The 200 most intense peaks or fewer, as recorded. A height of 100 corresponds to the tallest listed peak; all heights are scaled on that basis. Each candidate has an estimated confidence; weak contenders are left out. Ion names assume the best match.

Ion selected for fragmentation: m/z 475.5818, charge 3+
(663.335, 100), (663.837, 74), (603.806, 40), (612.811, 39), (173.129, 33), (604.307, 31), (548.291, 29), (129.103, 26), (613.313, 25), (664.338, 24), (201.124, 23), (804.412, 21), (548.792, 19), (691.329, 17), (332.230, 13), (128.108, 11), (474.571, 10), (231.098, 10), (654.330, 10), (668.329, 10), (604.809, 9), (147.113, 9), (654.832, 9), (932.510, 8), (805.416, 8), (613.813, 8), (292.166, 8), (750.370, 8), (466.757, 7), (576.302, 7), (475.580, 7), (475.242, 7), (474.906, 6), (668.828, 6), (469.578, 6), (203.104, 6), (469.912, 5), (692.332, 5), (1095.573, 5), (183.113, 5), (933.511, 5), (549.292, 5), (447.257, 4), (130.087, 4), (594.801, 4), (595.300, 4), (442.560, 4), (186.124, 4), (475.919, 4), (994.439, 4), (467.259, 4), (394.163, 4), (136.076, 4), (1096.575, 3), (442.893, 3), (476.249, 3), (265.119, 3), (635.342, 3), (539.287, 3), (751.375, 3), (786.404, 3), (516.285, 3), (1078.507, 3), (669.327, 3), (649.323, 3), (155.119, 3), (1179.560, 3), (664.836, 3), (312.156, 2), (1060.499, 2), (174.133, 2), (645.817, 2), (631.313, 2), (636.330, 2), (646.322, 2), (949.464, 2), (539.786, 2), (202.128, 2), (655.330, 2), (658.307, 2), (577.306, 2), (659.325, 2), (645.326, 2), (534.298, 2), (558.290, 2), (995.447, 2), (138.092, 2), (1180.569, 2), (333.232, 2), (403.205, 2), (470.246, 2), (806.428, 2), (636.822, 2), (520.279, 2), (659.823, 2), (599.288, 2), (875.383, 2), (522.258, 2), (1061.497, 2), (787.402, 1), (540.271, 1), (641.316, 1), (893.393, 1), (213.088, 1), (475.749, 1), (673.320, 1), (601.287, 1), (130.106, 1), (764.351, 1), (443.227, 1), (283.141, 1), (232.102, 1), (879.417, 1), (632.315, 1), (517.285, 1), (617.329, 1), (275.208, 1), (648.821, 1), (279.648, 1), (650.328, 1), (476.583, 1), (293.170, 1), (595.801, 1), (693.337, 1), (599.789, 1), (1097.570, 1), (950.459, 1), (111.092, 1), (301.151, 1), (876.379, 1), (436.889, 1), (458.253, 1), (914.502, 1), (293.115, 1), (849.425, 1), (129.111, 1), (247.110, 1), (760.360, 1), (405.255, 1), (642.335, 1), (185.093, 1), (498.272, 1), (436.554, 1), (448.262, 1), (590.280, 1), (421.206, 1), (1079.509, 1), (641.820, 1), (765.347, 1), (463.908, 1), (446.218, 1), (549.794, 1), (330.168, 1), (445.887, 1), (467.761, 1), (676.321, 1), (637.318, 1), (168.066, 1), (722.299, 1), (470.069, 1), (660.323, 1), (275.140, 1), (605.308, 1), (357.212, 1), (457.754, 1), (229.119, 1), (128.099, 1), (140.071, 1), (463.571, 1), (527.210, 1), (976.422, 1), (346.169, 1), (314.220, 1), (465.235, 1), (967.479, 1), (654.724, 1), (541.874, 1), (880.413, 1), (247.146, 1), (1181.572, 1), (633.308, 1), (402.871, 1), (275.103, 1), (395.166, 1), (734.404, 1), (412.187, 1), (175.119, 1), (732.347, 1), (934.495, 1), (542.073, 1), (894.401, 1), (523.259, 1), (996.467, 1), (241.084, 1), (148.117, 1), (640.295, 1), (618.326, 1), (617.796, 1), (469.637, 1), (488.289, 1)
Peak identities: y1-18 = 129.103; y1-17 = 130.087; y1-18+i = 130.106; Y immonium = 136.076; y1 = 147.113; y1+i = 148.117; a2 = 173.129; a2+i = 174.133; b2-18 = 183.113; GK internal = 186.124; b2 = 201.124; b2+i = 202.128; TE-28 internal = 203.104; TE-18 internal = 213.088; ID internal = 229.119; TE internal = 231.098; TE internal+i = 232.102; EY-28 internal = 265.119; EY-18 internal = 275.103; y2 = 275.208; y5-18^2 = 279.648; YK internal = 292.166; EY internal = 293.115; YK internal+i = 293.170; DGK internal = 301.151; b3-18 = 312.156; y3-18 = 314.220; b3 = 330.168; y3 = 332.230; y3+i = 333.232; y6^2 = 346.169; KID internal = 357.212; TEY internal = 394.163; TEY internal+i = 395.166; EYK internal = 421.206; y11^3 = 442.560; y11^3+i = 442.893; y11^3+2i = 443.227; y4 = 447.257; y4+i = 448.262; y8-18^2 = 457.754; y8^2 = 466.757; y8^2+i = 467.259; y8^2+2i = 467.761; prec-18^3 = 469.578; prec-18^3+i = 469.912; prec-18^3+2i = 470.246; prec^3 = 475.580; prec^3+i = 475.919; prec^3+2i = 476.249; prec^3+3i = 476.583; YKID internal = 520.279; TEYK internal = 522.258; TEYK internal+i = 523.259; EYKI internal = 534.298; y9-18^2 = 539.287; y9-18^2+i = 539.786; y9^2 = 548.291; y9^2+i = 548.792; y9^2+2i = 549.292; y9^2+3i = 549.794; y5-18 = 558.290; y5 = 576.302; y5+i = 577.306; y10-18^2 = 603.806; y10-18^2+i = 604.307; y10-18^2+2i = 604.809; y10-18^2+3i = 605.308; y10^2 = 612.811; y10^2+i = 613.313; y10^2+2i = 613.813; y11-18^2 = 654.330; y11-18^2+i = 654.832; y11-18^2+2i = 655.330; y11^2 = 663.335; y11^2+i = 663.837; y11^2+2i = 664.338; y11^2+3i = 664.836; y6-18 = 673.320; y6 = 691.329; y6+i = 692.332; y6+2i = 693.337; y7-18 = 786.404; y7-18+i = 787.402; y7 = 804.412; y7+i = 805.416; y8-18 = 914.502; y8 = 932.510; y8+i = 933.511; y9 = 1095.573; y9+i = 1096.575; y9+2i = 1097.570
Leading candidate: VTEYKIDEDGKK
Confidence: 99%
Lower-ranked matches: none
Molecular formula: C62H101N15O23 | Protein match: Eukaryotic translation initiation factor 3 subunit G (EIF3G, O75821) | Protein positions: 67-78 | Protein's organism: Homo sapiens

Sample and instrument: Species: Homo sapiens. Fragmentation was done with HCD.